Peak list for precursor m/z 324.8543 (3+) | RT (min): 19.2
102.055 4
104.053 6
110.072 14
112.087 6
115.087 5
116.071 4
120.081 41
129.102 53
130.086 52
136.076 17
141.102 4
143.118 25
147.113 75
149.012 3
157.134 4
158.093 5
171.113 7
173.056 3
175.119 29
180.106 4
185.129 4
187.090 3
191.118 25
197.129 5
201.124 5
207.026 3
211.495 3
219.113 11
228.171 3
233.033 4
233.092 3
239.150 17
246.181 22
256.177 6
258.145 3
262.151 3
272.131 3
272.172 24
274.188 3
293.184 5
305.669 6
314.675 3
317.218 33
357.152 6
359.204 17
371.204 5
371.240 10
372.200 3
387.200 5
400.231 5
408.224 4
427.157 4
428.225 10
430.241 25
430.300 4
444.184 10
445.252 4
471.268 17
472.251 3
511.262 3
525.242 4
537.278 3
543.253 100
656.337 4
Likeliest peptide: VRDGDIAVK
Est. probability: 99%
Modified residues: none; Elemental formula: C41H73N13O14; Theoretical neutral mass: 971.5400 Da; Precursor mass error: +1.1 ppm; Matched intensity: 62%; Cleavages seen: 7 of 8; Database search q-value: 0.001; Residues whose order the peaks leave open: V1-R2
Ion assignments: 112.087 is imm(R-NH3), 120.081 is b(2)-NH3++, 129.102 is y(1)-H2O, 130.086 is y(1)-NH3, 143.118 is internal AV-CO, 147.113 is y(1), 157.134 is internal IA-CO, 171.113 is internal AV, 173.056 is internal DG, 185.129 is internal IA, 228.171 is y(2)-H2O, 239.150 is b(2)-NH3, 246.181 is y(2), 256.177 is b(2), 272.131 is b(5)++, 317.218 is y(3), 371.204 is b(3), 400.231 is a(4), 428.225 is b(4), 430.300 is y(4), 444.184 is internal RDGD, 525.242 is b(5)-H2O, 543.253 is b(5), 656.337 is b(6)

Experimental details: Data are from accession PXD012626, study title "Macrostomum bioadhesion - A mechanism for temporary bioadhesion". Species sampled: Macrostomum lignano. The sample: strain: DV1. The proteins were cleaved with trypsin. Precursors were fragmented using HCD; instrument: Q Exactive.